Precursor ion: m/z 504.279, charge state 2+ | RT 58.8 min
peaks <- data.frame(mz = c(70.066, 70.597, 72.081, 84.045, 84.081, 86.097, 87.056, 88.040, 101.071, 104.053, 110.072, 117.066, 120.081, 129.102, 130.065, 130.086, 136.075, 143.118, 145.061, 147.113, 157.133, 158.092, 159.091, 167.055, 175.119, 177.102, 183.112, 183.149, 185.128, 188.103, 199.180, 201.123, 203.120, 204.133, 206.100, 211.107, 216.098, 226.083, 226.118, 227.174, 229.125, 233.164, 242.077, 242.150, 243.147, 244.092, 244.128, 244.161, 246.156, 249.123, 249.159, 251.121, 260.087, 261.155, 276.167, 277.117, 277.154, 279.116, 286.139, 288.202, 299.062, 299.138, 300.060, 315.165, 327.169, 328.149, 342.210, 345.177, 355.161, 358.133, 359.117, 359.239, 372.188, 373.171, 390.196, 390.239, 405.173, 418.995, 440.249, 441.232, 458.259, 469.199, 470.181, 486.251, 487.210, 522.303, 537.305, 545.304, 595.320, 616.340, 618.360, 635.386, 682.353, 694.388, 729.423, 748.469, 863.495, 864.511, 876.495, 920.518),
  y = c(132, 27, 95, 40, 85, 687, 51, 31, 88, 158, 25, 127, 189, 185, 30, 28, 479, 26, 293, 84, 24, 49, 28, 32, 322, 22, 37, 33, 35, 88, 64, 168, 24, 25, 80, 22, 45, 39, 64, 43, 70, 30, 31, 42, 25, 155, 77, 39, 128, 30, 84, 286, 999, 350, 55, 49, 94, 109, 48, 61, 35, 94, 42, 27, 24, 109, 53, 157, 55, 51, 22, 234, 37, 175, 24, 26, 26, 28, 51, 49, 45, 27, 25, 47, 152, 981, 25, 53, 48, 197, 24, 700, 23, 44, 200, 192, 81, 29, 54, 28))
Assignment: SGDLLYIAR, firm
Mods: none; Formula: C45H74N12O14; Monoisotopic mass: 1006.5447 Da; Matched intensity: 57%; Cleavages seen: 8 of 8; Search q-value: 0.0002; Protein: Putative alkaline phosphatase (PBR_0795, D8E0H0); Organism: Segatella baroniae; Measured neutral mass: 1006.543 Da
Matched peaks: 175.119 = y1, 246.156 = y2, 359.239 = y3, 522.303 = y4, 635.386 = y5, 748.469 = y6, 863.495 = y7, 920.518 = y8, 145.061 = b2, 260.087 = b3, 373.171 = b4, 486.251 = b5, 158.092 = y1-NH3, 342.210 = y3-NH3, 618.360 = y5-NH3, 242.077 = b3-H2O, 355.161 = b4-H2O, 117.066 = a2, 345.177 = a4, 458.259 = a5, 157.133 = int(IA-CO), 185.128 = int(IA), 199.180 = int(LL-CO), 227.174 = int(LL), 249.159 = int(LY-CO), 277.154 = int(LY), 286.139 = int(GDL), 390.239 = int(LLY), 86.097 = L/I immonium, 88.040 = D immonium, 136.075 = Y immonium

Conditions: The sample was sourced from Segatella baroniae B14. Recorded for this sample: strain: B14; material: cells; medium: M2-B. The protein sample was treated with trypsin for digestion. Instrument: Q Exactive HF (fragmentation by HCD).